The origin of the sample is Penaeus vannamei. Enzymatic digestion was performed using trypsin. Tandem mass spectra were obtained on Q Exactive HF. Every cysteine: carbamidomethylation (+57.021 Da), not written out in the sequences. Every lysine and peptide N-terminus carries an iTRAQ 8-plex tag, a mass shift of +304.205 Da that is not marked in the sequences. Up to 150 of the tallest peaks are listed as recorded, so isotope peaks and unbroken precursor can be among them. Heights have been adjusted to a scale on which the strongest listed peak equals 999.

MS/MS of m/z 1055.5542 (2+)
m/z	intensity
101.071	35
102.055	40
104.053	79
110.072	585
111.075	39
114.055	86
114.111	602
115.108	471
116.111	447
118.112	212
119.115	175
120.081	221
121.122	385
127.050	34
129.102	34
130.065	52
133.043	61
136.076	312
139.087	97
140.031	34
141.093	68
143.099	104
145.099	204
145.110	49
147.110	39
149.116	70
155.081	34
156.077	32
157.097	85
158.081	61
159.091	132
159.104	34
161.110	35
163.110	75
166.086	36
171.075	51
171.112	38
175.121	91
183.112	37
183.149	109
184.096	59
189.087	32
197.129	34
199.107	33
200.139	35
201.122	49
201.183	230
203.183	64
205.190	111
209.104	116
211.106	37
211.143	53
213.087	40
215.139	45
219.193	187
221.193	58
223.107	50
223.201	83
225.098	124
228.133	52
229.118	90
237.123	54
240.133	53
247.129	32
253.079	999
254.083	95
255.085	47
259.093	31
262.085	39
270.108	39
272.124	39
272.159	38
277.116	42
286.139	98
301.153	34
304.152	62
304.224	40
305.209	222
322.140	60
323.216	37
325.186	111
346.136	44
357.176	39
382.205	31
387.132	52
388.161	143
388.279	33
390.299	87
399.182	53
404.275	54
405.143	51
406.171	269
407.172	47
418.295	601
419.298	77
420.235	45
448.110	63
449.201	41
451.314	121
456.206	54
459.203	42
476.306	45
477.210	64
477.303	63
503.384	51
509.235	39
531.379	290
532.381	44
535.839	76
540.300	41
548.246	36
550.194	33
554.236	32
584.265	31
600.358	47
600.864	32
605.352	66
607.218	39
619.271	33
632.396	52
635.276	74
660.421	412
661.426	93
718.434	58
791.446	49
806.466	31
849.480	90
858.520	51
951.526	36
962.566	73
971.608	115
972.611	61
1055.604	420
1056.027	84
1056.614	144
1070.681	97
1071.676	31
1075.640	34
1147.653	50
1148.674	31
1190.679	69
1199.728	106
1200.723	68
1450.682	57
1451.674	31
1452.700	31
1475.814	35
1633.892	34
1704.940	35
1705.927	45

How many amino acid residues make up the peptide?
Residue count: 16.

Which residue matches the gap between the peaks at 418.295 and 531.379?
Taking the difference yields 113.084, in agreement with leucine or isoleucine (L/I), residue mass 113.084.

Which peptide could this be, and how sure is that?
LIEPTIVEFESAAHSY
Certainty: 99%
Alternative assignments: none

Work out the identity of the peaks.
406.171: y_3; 477.210: y_4; 548.246: y_5; 635.276: y_6; 456.206: y_8(2+); 1450.682: y_13; 418.295: b_1; 531.379: b_2; 660.421: b_3; 858.520: b_5; 971.608: b_6; 1070.681: b_7; 1199.728: b_8; 1475.814: b_10; 1633.892: b_12; 1704.940: b_13; 388.161: y_3-H2O; 459.203: y_4-H2O; 390.299: a_1; 503.384: a_2; 540.300: int. PTIVE; 102.055: immonium E; 110.072: immonium H; 136.076: immonium Y; 114.111: reporter ion; 115.108: reporter ion; 116.111: reporter ion; 118.112: reporter ion; 119.115: reporter ion; 121.122: reporter ion; 111.075: immonium H 13C; 407.172: y_3 13C; 419.298: b_1 13C; 532.381: b_2 13C; 661.426: b_3 13C; 972.611: b_6 13C; 1071.676: b_7 13C; 1200.723: b_8 13C; 1451.674: y_13 13C

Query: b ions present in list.
b1, b2, b3, b5, b6, b7, b8, b10, b12 and b13.

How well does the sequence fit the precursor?
Error in ppm: +0.1 (calculated m/z 1055.5541).

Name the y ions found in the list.
y3, y4, y5, y6, y8 and y13.

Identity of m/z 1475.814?
The peak at m/z 1475.814 comes from b_10, that is, the first 10 residues (LIEPTIVEFE), charge 1+.